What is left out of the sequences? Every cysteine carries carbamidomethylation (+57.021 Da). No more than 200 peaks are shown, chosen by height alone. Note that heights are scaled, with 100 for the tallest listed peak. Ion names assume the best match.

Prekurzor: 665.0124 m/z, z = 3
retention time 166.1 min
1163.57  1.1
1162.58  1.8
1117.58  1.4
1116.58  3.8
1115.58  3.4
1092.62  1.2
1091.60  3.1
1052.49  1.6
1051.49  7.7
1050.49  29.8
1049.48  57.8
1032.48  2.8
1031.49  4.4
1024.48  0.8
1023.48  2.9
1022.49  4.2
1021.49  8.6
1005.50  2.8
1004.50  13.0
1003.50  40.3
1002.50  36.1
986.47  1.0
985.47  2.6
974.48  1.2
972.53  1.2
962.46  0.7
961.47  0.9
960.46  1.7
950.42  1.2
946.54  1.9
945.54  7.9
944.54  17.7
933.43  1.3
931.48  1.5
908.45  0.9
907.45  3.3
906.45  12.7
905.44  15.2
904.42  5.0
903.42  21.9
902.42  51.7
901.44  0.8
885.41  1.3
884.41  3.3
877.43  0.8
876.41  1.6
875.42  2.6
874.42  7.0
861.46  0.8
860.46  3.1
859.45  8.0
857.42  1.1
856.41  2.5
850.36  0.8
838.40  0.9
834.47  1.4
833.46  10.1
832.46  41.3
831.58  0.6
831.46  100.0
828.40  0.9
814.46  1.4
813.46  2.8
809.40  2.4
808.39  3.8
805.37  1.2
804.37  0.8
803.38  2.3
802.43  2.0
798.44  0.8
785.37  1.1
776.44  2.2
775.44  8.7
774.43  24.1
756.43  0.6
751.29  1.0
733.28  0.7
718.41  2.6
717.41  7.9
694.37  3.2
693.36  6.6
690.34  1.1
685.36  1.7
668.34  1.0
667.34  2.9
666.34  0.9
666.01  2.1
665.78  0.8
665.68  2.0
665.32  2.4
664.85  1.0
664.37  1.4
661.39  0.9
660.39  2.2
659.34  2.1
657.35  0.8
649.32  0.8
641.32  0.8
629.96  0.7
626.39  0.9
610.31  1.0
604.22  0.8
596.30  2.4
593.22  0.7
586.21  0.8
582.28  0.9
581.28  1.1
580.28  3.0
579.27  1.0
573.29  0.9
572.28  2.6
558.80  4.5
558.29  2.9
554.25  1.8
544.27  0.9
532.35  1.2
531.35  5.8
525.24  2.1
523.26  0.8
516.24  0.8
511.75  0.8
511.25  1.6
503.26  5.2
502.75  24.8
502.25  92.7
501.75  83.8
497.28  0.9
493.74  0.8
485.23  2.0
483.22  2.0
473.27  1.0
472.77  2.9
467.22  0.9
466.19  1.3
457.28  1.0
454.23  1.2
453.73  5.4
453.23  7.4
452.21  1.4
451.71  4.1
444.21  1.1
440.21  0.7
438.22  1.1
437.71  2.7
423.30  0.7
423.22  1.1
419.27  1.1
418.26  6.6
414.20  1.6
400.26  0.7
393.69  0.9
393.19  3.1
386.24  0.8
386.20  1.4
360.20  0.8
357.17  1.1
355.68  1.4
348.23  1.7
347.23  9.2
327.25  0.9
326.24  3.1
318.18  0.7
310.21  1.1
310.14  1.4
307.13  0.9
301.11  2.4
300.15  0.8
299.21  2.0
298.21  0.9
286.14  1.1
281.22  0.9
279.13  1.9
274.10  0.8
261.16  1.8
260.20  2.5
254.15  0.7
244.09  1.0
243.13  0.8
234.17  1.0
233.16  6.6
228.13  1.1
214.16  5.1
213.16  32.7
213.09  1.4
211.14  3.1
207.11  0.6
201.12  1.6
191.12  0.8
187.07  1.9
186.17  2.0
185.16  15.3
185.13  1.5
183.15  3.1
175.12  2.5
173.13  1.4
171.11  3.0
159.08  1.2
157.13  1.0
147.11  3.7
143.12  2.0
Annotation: y9 at 831.46, b11 at 1049.48, b10 at 902.42, y9 iso1 at 832.46, b11 iso1 at 1050.49, y8 at 774.43, b10 iso1 at 903.42, y10 at 944.54, y9 iso2 at 833.46, y3 at 347.23, y8 iso1 at 775.44, a11 at 1021.49, y7 at 717.41, y10 iso1 at 945.54, b11 iso2 at 1051.49, a10 at 874.42, y4 at 418.26, int FI-CO at 233.16, y5 at 531.35, b10 iso2 at 904.42, a11 iso1 at 1022.49, b10++ at 451.71, y1 at 147.11, b10-H2O at 884.41, y11 at 1091.60, int AV at 171.11, y10++ at 472.77, a10 iso1 at 875.42, y7 iso1 at 718.41, y2 at 260.20, int GGGE at 301.11, y8 iso2 at 776.44, y6 at 660.39, b7 at 659.34, b11++ at 525.24, b3 at 299.21, int AV-CO at 143.12, y10 iso2 at 946.54, int AD at 187.07, b12 at 1162.58, int FI at 261.16, y3 iso1 at 348.23, b11 iso3 at 1052.49, y4-NH3++ at 201.12, int LA at 185.13, y9 iso3 at 834.47, b10++ iso1 at 452.21, b10-H2O iso1 at 885.41, int SA at 159.08, y11 iso1 at 1092.62, y5 iso1 at 532.35, y4 iso1 at 419.27, int GGEL at 357.17, int IGG at 228.13, int FI-CO iso1 at 234.17, b5 at 457.28, y10++ iso1 at 473.27, int S[Formyl]GA at 244.09, int LA-CO at 157.13, b4 at 386.24, int EL at 243.13, int GEL at 300.15, b11-H2O++ at 516.24, int SAD at 274.10, b7-H2O at 641.32, y4-H2O at 400.26, int FIG at 318.18, y8-H2O at 756.43
Matches:
1) KAVSADSS[Formyl]GAFIGGGELASLK | 55%
2) KAVSADS[Formyl]SGAFIGGGELASLK | 10%
3) other | 35%
The fragments leave the site open.
Observed mass: 1992.015 Da

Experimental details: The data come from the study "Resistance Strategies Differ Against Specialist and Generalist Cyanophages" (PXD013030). Recorded for this sample: organism: Synechococcus; treatment: cyanophage infection. The enzyme used for digestion was trypsin. Acquisition details: instrument Q Exactive, fragmentation HCD.